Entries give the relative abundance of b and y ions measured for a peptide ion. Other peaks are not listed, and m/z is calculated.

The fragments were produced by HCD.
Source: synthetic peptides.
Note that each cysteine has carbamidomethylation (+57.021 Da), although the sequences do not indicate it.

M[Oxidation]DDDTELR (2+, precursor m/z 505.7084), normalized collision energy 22
175.119	31	y1
259.650	1	y4++
263.070	76	b2
288.203	53	y2
378.097	33	b3
417.246	44	y3
493.124	25	b4
518.293	51	y4
594.171	8	b5
633.320	61	y5
723.214	8	b6
748.347	100	y6
836.298	5	b7
863.374	53	y7

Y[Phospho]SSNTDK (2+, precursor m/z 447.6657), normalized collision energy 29
147.113	30	y1
262.140	23	y2
326.151	2	y6++
331.069	41	b2
363.187	18	y3
477.230	19	y4
564.262	100	y5
651.294	75	y6

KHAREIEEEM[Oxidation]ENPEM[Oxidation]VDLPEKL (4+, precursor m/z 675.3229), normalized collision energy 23
132.102	4	y1
243.650	8	y4++
260.197	7	y2
389.239	2	y3
407.239	2	y7++
423.868	2	b10+++
466.882	2	b11+++
480.757	6	y8++
486.292	29	y4
504.896	19	b12+++
537.247	3	b13+++
561.781	5	b9++
580.262	7	b14+++
593.805	37	y10++
599.376	11	y5
622.342	2	b5
629.273	19	b15+++
635.298	6	b10++
650.826	3	y11++
662.296	2	b16+++
699.820	16	b11++
700.638	6	b17+++
714.403	20	y6
756.841	100	b12++
813.472	14	y7
856.397	3	b21+++
869.889	18	b14++
943.406	10	b15++
960.507	24	y8
1050.454	10	b17++
1106.996	4	b18++
1186.602	5	y10

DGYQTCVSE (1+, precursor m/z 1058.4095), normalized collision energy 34
148.060	5	y1
173.056	5	b2
235.092	22	y2
334.161	15	y3
336.119	100	b3
464.178	57	b4
494.192	18	y4
565.225	55	b5
595.239	10	y5
723.298	2	y6
725.256	13	b6
824.324	5	b7

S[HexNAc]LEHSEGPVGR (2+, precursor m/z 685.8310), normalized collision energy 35
175.119	7	y1
232.140	12	y2
419.712	75	y8++
428.262	10	y4
484.233	16	y9++
485.283	67	y5
540.775	7	y10++
614.326	30	y6
701.358	100	y7
838.417	53	y8
967.459	27	y9

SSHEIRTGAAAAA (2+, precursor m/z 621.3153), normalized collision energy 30
161.092	15	y2
175.071	2	b2
232.129	3	y3
312.130	11	b3
434.717	4	b8++
441.173	12	b4
470.236	22	b9++
505.754	54	b10++
532.273	6	y7
534.283	34	y11++
541.273	100	b11++
554.257	3	b5
576.791	50	b12++
577.799	3	y12++
688.374	9	y8
710.358	4	b6
801.458	13	y9
868.427	3	b8
930.500	21	y10
939.464	4	b9
1010.501	11	b10
1067.559	3	y11
1081.538	14	b11
1152.576	1	b12

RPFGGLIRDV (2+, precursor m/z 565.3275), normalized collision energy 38
118.086	9	y1
233.113	16	y2
254.161	6	b2
258.140	2	b5++
389.214	6	y3
401.230	2	b3
449.275	35	b8++
487.277	14	y9++
502.298	7	y4
506.788	69	b9++
515.273	25	b5
615.382	4	y5
628.357	85	b6
672.404	8	y6
729.425	45	y7
741.441	48	b7
876.494	53	y8
973.547	100	y9

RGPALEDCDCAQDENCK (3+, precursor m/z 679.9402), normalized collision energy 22
147.113	14	y1
214.130	3	b2
248.156	1	b5++
307.143	24	y2
312.677	5	b6++
370.190	9	b7++
382.220	20	b4
397.161	25	y6++
421.186	33	y3
432.679	18	y7++
450.206	9	b8++
495.304	45	b5
507.719	34	b9++
512.695	27	y8++
550.229	27	y4
570.208	11	y9++
587.734	50	b10++
623.253	47	b11++
624.346	39	b6
650.224	15	y10++
665.256	100	y5
687.282	44	b12++
707.737	10	y11++
739.373	27	b7
744.796	23	b13++
772.258	5	y12++
793.315	70	y6
809.317	15	b14++
828.800	2	y13++
864.352	49	y7
866.339	14	b15++
899.404	13	b8
946.354	9	b16++
1014.431	23	b9
1024.382	16	y8
1139.409	11	y9
1174.462	9	b10
1245.499	13	b11
1299.440	1	y10
1373.557	1	b12
1414.467	2	y11

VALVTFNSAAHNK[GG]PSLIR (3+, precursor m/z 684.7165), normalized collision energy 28
171.113	20	b2
175.119	4	y1
284.197	25	b3
383.265	4	b4
484.313	2	b5
539.809	3	y8++
575.328	3	y9++
585.372	11	y5
610.847	3	y10++
654.363	6	y11++
711.384	20	y12++
784.918	29	y13++
826.431	3	b15++
835.442	100	y14++
884.976	49	y15++
941.518	31	y16++
977.037	9	y17++
1078.612	6	y8
1149.649	4	y9
1220.686	2	y10

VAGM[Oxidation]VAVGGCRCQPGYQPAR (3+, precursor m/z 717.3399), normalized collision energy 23
171.113	14	b2
228.134	5	b3
343.209	3	y3
375.170	26	b4
394.706	8	y7++
471.267	1	y4
474.238	26	b5
538.751	1	y9++
545.275	19	b6
616.801	4	y10++
617.778	1	b12++
644.344	21	b7
681.807	20	b13++
691.352	2	y6
696.817	5	y11++
701.365	5	b8
725.327	16	y12++
753.838	100	y13++
788.405	21	y7
803.372	55	y14++
838.891	89	y15++
888.425	51	y16++
904.405	3	b17++
916.464	2	y8
961.943	8	y17++
990.453	46	y18++
1025.972	11	y19++
1076.494	1	y9
1362.608	1	b13

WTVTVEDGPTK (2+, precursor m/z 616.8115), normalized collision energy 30
147.113	4	y1
288.134	31	b2
345.213	8	y3
387.203	1	b3
402.235	38	y4
488.250	2	b4
517.262	18	y5
646.304	39	y6
745.373	30	y7
846.420	87	y8
945.489	100	y9
1046.536	45	y10

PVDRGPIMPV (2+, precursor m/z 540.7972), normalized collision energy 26
197.128	2	b2
215.139	94	y2
346.180	11	y3
368.211	7	b7++
433.731	9	b8++
468.257	2	b4
482.258	7	b9++
735.415	22	b7
866.455	100	b8
884.466	5	y8
983.534	2	y9